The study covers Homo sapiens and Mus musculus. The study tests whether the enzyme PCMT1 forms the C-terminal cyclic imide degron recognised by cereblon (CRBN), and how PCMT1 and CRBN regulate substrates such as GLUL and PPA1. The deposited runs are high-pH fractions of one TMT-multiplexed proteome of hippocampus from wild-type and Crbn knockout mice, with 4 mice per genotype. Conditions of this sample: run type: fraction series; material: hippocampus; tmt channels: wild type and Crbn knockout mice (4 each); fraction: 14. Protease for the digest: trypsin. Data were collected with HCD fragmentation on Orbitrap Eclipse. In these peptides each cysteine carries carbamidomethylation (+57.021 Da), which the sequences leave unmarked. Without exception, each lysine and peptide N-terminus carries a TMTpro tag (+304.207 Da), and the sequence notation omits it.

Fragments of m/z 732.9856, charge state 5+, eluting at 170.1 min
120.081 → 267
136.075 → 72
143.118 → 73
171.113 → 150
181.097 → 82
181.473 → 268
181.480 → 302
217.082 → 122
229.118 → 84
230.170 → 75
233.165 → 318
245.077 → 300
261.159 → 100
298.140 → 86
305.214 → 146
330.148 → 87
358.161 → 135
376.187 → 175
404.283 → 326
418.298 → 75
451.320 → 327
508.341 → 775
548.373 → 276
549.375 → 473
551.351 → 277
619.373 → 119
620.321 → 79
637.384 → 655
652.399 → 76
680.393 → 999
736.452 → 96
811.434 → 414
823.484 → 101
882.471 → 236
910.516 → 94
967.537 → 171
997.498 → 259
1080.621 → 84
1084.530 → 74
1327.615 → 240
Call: VFEMADSQDPTMIGVAVDTVGILGSSVEGK
ID confidence: 99%
Mods: only the fixed ones
Elemental formula: C147[13C]14H264N34[15N]4O53S2
Calculated monoisotopic mass: 3659.8923 Da
Precursor error: -0.2 ppm
Bond coverage: 16 of 29
From protein: 26S proteasome non-ATPase regulatory subunit 5 (Psmd5, Q8BJY1)
Protein's organism: Mus musculus
Measured neutral mass: 3659.892 Da
Residues whose order the peaks leave open: Q8-D9, P10-I22
Annotated peaks:
mz,ion
120.081,F immonium
143.118,internal IG-CO
171.113,internal IG
217.082,internal DT
229.118,internal VE
305.214,cleaved tag
330.148,internal PTM
404.283,b1
451.320,y1
508.341,y2
551.351,b2
619.373,y3-H2O
637.384,y3
652.399,a3
680.393,b3
736.452,y4
811.434,b4
823.484,y5
882.471,b5
910.516,y6
967.537,y7
997.498,b6
1080.621,y8
1084.530,b7
1327.615,b9